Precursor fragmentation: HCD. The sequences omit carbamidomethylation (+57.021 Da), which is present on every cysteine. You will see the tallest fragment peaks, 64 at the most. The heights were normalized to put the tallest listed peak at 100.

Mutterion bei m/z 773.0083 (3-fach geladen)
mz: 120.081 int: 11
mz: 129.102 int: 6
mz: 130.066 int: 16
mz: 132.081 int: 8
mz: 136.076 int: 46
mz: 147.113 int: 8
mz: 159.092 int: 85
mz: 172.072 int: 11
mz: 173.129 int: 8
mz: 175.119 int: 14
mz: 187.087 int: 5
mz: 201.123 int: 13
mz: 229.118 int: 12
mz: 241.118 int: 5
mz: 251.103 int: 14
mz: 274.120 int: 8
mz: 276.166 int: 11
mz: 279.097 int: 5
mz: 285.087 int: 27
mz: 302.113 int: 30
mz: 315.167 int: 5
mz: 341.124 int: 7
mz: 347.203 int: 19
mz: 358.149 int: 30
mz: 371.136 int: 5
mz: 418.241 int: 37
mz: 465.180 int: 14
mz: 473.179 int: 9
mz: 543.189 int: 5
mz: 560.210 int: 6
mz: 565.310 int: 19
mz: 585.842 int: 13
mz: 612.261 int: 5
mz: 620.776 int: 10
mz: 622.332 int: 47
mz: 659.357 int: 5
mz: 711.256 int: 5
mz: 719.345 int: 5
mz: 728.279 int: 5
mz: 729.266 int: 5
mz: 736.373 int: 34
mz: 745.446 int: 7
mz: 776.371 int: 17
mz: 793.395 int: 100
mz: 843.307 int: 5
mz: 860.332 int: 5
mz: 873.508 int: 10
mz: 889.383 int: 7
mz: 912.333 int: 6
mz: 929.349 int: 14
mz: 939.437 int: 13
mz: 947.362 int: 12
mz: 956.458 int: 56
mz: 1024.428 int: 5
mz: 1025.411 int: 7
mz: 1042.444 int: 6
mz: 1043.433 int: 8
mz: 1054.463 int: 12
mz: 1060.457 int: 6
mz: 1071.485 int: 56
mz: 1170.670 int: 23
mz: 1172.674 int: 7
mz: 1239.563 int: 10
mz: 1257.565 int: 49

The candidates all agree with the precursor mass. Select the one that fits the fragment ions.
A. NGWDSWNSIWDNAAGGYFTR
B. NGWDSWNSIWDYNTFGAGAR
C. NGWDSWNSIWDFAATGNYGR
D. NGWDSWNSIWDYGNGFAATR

Choice D (NGWDSWNSIWDYGNGFAATR).

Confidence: 99%
Ions assigned: F immonium = 120.081 | Y immonium = 136.076 | W immonium = 159.092 | b2 = 172.072 | int. SI-CO = 173.129 | y1 = 175.119 | int. SI = 201.123 | int. DY-CO = 251.103 | int. SW = 274.120 | y2 = 276.166 | int. DY = 279.097 | int. WD = 302.113 | int. NSI = 315.167 | b3-NH3 = 341.124 | y3 = 347.203 | b3 = 358.149 | y4 = 418.241 | int. WDY = 465.180 | b4 = 473.179 | b5-NH3 = 543.189 | b5 = 560.210 | y5 = 565.310 | y11-NH3^2 = 620.776 | y6 = 622.332 | y7-NH3 = 719.345 | b6-H2O = 728.279 | b6-NH3 = 729.266 | y7 = 736.373 | y8-NH3 = 776.371 | y8 = 793.395 | b7-NH3 = 843.307 | b7 = 860.332 | b8-H2O = 929.349 | y9-NH3 = 939.437 | b8 = 947.362 | y9 = 956.458 | b9-H2O = 1042.444 | y10-NH3 = 1054.463 | b9 = 1060.457 | y10 = 1071.485 | y11-H2O = 1239.563 | y11 = 1257.565